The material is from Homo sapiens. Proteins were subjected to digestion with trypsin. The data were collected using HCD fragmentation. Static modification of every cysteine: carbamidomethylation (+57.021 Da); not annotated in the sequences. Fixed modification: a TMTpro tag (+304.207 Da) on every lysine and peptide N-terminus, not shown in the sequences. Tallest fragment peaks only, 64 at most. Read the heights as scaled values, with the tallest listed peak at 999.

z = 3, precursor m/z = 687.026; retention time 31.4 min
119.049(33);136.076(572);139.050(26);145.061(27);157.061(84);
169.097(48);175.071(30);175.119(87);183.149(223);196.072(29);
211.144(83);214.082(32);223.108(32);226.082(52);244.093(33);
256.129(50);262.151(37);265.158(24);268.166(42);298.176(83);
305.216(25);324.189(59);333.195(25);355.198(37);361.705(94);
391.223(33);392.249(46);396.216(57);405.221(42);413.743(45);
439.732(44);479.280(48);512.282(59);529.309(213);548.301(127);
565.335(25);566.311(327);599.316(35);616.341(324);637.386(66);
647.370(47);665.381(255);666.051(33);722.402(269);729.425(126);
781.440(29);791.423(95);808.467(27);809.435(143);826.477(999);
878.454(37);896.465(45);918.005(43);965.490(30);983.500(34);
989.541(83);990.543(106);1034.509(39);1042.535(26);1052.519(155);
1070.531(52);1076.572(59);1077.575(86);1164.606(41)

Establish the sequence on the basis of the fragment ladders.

The 3+ precursor at m/z 687.026 corresponds to a neutral mass of 2058.056 Da.

Beginning at water plus a proton (19.018), read the y ions from the C-terminus:
y1 175.119: +156.101 = R
y2 262.151: +87.032 = S
y ion 529.309: +267.158 = a gap (residues unknown)
y ion 616.341: +87.032 = S
y ion 729.425: +113.084 = L/I
y ion 826.477: +97.052 = P
y ion 989.541: +163.064 = Y
y ion 1076.572: +87.031 = S
Subtracting the last y ion from MH+: 982.49 = a gap (residues unknown)

Beginning at a proton (1.007), read the b ions from the N-terminus:
b1 392.249: +391.242 = S with the terminal +304.21
b2 479.280: +87.031 = S
b3 566.311: +87.031 = S
b4 665.381: +99.070 = V
b5 722.402: +57.021 = G
b6 809.435: +87.033 = S
b7 896.465: +87.030 = S
b8 983.500: +87.035 = S
b9 1070.531: +87.031 = S

So far the sequence reads SSSVGSSSSYPLS[267.158 Da]SR, with masses in place of the unread parts. L = Leu or Ile.

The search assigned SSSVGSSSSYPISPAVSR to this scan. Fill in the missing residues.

267.158 Da is PAV, whose residues add up to 267.158.
The whole peptide comes to 2058.055 Da, against 2058.056 measured.

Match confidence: 0.99
Interpreted peaks: 136.076 (imm Y) | 145.061 (internal GS) | 157.061 (internal SS-H2O) | 169.097 (internal PA) | 175.071 (internal SS) | 175.119 (y1) | 183.149 (internal PI-CO) | 211.144 (internal PI) | 256.129 (internal SPA) | 262.151 (y2) | 265.158 (y5++) | 268.166 (internal PAV) | 298.176 (internal PIS) | 305.216 (cleaved tag) | 355.198 (internal SPAV) | 392.249 (b1) | 413.743 (y8++) | 479.280 (b2) | 512.282 (y5-NH3) | 529.309 (y5) | 548.301 (b3-H2O) | 565.335 (internal PISPAV) | 566.311 (b3) | 599.316 (y6-NH3) | 616.341 (y6) | 637.386 (a4) | 647.370 (b4-H2O) | 665.381 (b4) | 722.402 (b5) | 729.425 (y7) | 781.440 (a6) | 791.423 (b6-H2O) | 808.467 (y8-H2O) | 809.435 (b6) | 826.477 (y8) | 878.454 (b7-H2O) | 896.465 (b7) | 965.490 (b8-H2O) | 983.500 (b8) | 989.541 (y9) | 1042.535 (a9) | 1052.519 (b9-H2O) | 1070.531 (b9) | 1076.572 (y10)